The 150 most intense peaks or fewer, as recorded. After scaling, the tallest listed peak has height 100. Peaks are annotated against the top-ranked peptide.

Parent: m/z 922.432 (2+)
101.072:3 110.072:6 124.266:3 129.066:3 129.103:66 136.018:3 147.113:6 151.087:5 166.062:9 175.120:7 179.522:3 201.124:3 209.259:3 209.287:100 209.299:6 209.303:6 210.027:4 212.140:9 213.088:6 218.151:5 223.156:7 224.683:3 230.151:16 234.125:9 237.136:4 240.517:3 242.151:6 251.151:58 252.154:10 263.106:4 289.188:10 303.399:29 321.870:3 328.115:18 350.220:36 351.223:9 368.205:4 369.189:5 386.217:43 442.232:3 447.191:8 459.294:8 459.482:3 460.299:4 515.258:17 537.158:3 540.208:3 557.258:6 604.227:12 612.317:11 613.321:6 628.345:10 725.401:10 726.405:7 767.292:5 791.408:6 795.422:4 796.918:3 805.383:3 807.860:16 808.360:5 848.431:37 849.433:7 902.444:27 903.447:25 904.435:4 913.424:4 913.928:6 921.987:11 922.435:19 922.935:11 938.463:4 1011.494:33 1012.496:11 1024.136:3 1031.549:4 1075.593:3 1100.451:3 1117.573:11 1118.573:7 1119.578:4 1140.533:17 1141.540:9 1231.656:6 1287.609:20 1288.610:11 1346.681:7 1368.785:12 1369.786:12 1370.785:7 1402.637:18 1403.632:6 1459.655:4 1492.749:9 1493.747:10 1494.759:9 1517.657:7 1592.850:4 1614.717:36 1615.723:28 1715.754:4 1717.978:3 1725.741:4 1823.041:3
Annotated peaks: 175.120 -> y1, 212.140 -> b2-H2O, 230.151 -> b2, 328.115 -> internal PDD, 368.205 -> y3-H2O, 369.189 -> y3-NH3, 386.217 -> y3, 442.232 -> b4, 515.258 -> y4, 557.258 -> b5, 604.227 -> internal PDDFE, 628.345 -> y5, 767.292 -> internal PDDFEY, 791.408 -> y6, 807.860 -> y13(2+), 808.360 -> y13(2+) M+1, 848.431 -> y7, 849.433 -> y7 M+1, 913.424 -> prec-H2O(2+), 913.928 -> prec-NH3(2+), 922.435 -> prec(2+), 922.935 -> prec(2+) M+1, 1011.494 -> y8, 1012.496 -> y8 M+1, 1140.533 -> y9, 1141.540 -> y9 M+1, 1287.609 -> y10, 1288.610 -> y10 M+1, 1402.637 -> y11, 1403.632 -> y11 M+1, 1517.657 -> y12, 1614.717 -> y13, 1615.723 -> y13 M+1, 1715.754 -> y14
Sequence: KTPDDFEYGYLEPNR
Confidence in the match: 0.99
Chemical formula: C83H118N20O28 | Calculated monoisotopic mass: 1842.8424 Da | Matched intensity: 40% | Cleavages seen: 13 of 14 | Organism: Drosophila melanogaster | Neutral mass: 1842.849 Da
Likely interfering peptide: LHVFDISKPAC(+57.02)DGLAAK (2+), giving 147.113 -> y1, 218.151 -> y2, 251.151 -> b2, 289.188 -> y3, 350.220 -> b3, 459.294 -> y5, 612.317 -> b5, 725.401 -> b6, 902.444 -> y9, 1117.573 -> y11, 1492.749 -> y14

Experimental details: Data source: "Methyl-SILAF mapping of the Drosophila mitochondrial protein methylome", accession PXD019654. Species sampled: Drosophila melanogaster. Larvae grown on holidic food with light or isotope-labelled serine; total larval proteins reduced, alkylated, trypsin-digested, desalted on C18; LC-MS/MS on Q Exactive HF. Enzymatic digestion was performed using trypsin. Spectra were acquired by HCD fragmentation.